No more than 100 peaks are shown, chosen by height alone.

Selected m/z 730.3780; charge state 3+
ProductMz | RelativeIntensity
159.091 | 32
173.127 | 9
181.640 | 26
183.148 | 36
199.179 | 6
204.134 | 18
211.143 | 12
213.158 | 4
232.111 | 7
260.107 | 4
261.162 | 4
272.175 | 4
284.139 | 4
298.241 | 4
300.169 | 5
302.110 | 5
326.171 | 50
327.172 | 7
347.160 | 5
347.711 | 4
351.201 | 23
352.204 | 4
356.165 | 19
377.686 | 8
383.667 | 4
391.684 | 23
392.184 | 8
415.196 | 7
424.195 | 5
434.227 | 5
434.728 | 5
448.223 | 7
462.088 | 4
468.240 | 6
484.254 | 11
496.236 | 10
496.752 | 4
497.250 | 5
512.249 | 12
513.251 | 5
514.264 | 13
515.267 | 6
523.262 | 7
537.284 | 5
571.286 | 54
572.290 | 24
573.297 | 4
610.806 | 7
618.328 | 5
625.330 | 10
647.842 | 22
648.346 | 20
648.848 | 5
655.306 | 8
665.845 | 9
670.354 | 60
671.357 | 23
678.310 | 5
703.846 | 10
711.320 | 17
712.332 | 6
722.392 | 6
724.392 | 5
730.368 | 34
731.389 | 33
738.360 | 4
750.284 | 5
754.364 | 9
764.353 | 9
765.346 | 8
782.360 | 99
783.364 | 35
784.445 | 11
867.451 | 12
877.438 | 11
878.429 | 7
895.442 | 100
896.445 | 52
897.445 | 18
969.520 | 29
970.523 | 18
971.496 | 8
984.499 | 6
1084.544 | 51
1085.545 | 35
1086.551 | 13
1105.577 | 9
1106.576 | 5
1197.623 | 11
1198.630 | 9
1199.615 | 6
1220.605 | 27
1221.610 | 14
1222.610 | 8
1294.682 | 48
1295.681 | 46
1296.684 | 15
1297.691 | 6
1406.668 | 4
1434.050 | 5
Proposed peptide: C(cam)VVHTNALPIDWLVGYFGK
Probability: 0.99
Other possibilities: -
Formula: C103H153N25O26S
Matched intensity: 82%
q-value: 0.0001
Species: Saccharomyces cerevisiae
Measured neutral mass: 2188.112 Da
Ion assignments: W immonium = 159.09, int LP-CO = 183.15, y2 = 204.13, int LP = 211.14, int LV = 213.16, a2 = 232.11, b2 = 260.11, int WL-CO = 272.18, int WL = 300.17, int DW = 302.11, int PID = 326.17, int PID 13C = 327.17, b6-H2O(2+) = 347.16, y3 = 351.20, y3 13C = 352.20, b6(2+) = 356.17, b7(2+) = 391.68, b7(2+) 13C = 392.18, int IDW = 415.20, int HTNA = 424.20, b8(2+) = 448.22, a4 = 468.24, b4 = 496.24, b9(2+) = 496.75, b9(2+) 13C = 497.25, int PIDW = 512.25, int PIDW 13C = 513.25, y4 = 514.26, y4 13C = 515.27, y5 = 571.29, y5 13C = 572.29, y5 13C2 = 573.30, b11(2+) = 610.81, int PIDWL = 625.33, y11(2+) = 647.84, y11(2+) 13C = 648.35, y11(2+) 13C2 = 648.85, y6 = 670.35, y6 13C = 671.36, b12(2+) = 703.85, b6 = 711.32, a7 = 754.36, b7-H2O = 764.35, b7 = 782.36, b7 13C = 783.36, a8 = 867.45, b8-H2O = 877.44, b8 = 895.44, b8 13C = 896.45, b8 13C2 = 897.45, y8 = 969.52, y8 13C = 970.52, b17-H2O(2+) = 984.50, y9 = 1084.54, y9 13C = 1085.55, y9 13C2 = 1086.55, b10 = 1105.58, b10 13C = 1106.58, y10 = 1197.62, y10 13C = 1198.63, b11 = 1220.61, b11 13C = 1221.61, b11 13C2 = 1222.61, y11 = 1294.68, y11 13C = 1295.68, y11 13C2 = 1296.68, y11 13C3 = 1297.69

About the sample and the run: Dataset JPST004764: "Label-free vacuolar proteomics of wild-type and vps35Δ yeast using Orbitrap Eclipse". This sample is of Saccharomyces cerevisiae origin. Sample details: strain: BY4741; material: isolated vacuoles; genotype: vps35 deletion; time: stationary phase. Protease for the digest: trypsin. Fragmentation was carried out by HCD, with Orbitrap Eclipse as the instrument.